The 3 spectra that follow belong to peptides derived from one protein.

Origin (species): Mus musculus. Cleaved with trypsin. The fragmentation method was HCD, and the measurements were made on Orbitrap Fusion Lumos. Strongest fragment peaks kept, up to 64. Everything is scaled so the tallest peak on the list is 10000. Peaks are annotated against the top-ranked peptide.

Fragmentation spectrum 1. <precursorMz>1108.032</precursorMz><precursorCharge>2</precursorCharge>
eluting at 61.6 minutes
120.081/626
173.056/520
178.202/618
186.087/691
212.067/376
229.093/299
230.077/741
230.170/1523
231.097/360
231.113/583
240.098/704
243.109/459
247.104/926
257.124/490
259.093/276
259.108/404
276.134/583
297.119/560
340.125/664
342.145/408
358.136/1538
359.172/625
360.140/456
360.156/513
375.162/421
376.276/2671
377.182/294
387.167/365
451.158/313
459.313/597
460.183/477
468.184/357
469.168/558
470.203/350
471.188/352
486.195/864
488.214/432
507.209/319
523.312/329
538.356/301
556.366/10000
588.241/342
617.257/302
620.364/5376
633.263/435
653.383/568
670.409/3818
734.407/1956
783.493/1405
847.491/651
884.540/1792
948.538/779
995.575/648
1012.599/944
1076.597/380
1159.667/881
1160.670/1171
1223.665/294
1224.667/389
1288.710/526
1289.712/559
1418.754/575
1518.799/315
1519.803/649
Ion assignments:
376.276,y1 +K(+229.16)
523.312,y2 +M(+15.99)
620.364,y3 +P
734.407,y4 +N
847.491,y5 +L
948.538,y6 +T
1076.597,y7 +Q
1223.665,y8 +F
173.056,b2 +DG
230.077,b3 +G
358.136,b4 +Q
486.195,b5 +Q
633.263,b6 +F
459.313,y2-CH4SO
556.366,y3-CH4SO
670.409,y4-CH4SO
783.493,y5-CH4SO
884.540,y6-CH4SO
1012.599,y7-CH4SO
1159.667,y8-CH4SO
1288.710,y9-CH4SO
1518.799,y11-CH4SO
212.067,b3-H2O
340.125,b4-H2O
468.184,b5-H2O
469.168,b5-NH3
243.109,internal-GGQ
359.172,internal-QFT-H2O
360.140,internal-TEE
377.182,internal-QFT
507.209,internal-FTEE
120.081,Imm-F
230.170,intact tag
1160.670,y8-CH4SO M+1
1224.667,y8 M+1
1289.712,y9-CH4SO M+1
Call: DGGQQFTEEFQTLNPM(+15.99)K(+229.16) - 99%

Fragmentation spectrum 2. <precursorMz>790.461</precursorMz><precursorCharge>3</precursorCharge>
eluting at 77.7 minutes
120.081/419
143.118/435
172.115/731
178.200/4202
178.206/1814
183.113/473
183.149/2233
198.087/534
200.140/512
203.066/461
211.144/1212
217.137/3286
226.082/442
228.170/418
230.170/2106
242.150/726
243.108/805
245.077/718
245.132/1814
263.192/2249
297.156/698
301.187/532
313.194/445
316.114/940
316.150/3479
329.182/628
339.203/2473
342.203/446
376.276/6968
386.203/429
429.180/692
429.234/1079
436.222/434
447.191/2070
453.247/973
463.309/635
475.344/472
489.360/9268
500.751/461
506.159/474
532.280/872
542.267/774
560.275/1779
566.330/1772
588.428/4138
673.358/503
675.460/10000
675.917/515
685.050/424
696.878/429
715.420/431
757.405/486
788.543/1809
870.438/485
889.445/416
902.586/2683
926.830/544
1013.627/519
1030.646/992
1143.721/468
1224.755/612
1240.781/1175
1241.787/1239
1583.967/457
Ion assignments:
376.276,y1 +K(+229.16)
489.360,y2 +L
588.428,y3 +V
675.460,y4 +S
788.543,y5 +L
902.586,y6 +N
1030.646,y7 +Q
1143.721,y8 +L
1240.781,y9 +P
245.132,b2 +MI
447.191,b4 +SD
560.275,b5 +L
673.358,b6 +I
1013.627,y7-NH3
675.917,y10-H2O++
429.180,b4-H2O
542.267,b5-H2O
870.438,b9-H2O
217.137,a2
532.280,a5
183.149,internal-PL-CO
203.066,internal-SD
211.144,internal-PL
242.150,internal-IQ
243.108,internal-QN
316.150,internal-ISD
329.182,internal-IASG
339.203,internal-IQP
342.203,internal-DLI
386.203,internal-SGIQ
429.234,internal-ISDL
453.247,internal-PLQN
566.330,internal-PLQNL
230.170,intact tag
1241.787,y9 M+1
Call: MISDLIASGIQPLQNLSVLK(+229.16) - 99%

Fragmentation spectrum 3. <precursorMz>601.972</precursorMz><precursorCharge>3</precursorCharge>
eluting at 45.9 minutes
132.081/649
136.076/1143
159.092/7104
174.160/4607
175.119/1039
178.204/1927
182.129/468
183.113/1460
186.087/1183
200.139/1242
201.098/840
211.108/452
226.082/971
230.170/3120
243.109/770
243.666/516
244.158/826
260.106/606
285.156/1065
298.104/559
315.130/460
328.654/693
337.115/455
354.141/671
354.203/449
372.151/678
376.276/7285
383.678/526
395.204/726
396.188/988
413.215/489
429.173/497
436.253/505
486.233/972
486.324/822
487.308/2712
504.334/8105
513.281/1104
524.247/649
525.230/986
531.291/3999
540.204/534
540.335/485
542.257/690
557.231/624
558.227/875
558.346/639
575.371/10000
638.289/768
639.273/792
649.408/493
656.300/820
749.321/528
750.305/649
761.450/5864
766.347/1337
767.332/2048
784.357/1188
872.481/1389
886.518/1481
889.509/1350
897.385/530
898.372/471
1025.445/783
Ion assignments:
376.276,y1 +K(+229.16)
504.334,y2 +Q
575.371,y3 +A
761.450,y4 +W
889.509,y5 +Q
285.156,b3 +QVG
413.215,b4 +Q
542.257,b5 +E
656.300,b6 +N
784.357,b7 +Q
486.324,y2-H2O
487.308,y2-NH3
244.158,y2-NH3++
558.346,y3-NH3
872.481,y5-NH3
211.108,b2-NH3
395.204,b4-H2O
396.188,b4-NH3
524.247,b5-H2O
525.230,b5-NH3
638.289,b6-H2O
639.273,b6-NH3
766.347,b7-H2O
767.332,b7-NH3
897.385,b8-H2O
898.372,b8-NH3
1025.445,b9-H2O
200.139,a2
186.087,internal-GQ
243.109,internal-NQ
260.106,internal-QM
315.130,internal-GQE
354.141,internal-QEN-H2O
372.151,internal-QEN
429.173,internal-GQEN
159.092,Imm-W
230.170,intact tag
Call: QVGQENQMQWAQK(+229.16) - 99%

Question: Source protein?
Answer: Maleylacetoacetate isomerase (Gstz1, Q9WVL0).

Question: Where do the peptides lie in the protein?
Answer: DGGQQFTEEFQTLNPMK (41-57), MISDLIASGIQPLQNLSVLK (101-120), QVGQENQMQWAQK (121-133).

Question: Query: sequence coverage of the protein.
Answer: Coverage 23% (50/216 residues).